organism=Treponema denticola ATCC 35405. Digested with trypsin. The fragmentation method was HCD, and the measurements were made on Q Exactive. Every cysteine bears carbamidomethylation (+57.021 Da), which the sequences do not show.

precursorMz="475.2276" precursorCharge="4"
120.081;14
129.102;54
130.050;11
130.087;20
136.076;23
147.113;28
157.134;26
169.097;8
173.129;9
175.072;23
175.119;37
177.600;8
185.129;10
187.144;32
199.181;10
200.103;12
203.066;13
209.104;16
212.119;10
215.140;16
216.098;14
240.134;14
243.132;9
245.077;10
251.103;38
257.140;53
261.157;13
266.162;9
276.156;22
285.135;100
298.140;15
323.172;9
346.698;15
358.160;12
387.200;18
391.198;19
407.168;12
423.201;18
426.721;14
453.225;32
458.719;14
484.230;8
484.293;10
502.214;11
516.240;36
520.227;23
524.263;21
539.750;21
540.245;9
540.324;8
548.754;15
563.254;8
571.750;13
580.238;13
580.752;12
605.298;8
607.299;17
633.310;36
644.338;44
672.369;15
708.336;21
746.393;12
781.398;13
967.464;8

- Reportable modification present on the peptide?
  Yes. To report: oxidation on M14.

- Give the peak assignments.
  y1 at 175.119; y4 at 580.238; y5 at 708.336; y6++ at 423.201; y7++ at 458.719; y9++ at 580.752; b2 at 285.135; b4 at 453.225; b5 at 524.263; y3-CH4SO at 387.200; y4-CH4SO at 516.240; y5-CH4SO at 644.338; y6-CH4SO at 781.398; y7-CH4SO++ at 426.721; y8-CH4SO at 967.464; y9-CH4SO++ at 548.754; y9-H2O++ at 571.750; b6-H2O at 607.299; a2 at 257.140; int. PAA at 240.134; int. LED at 358.160; immonium F at 120.081

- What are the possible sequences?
  HFPAATLEDAHKEM[+15.9949]ER
Certainty: very high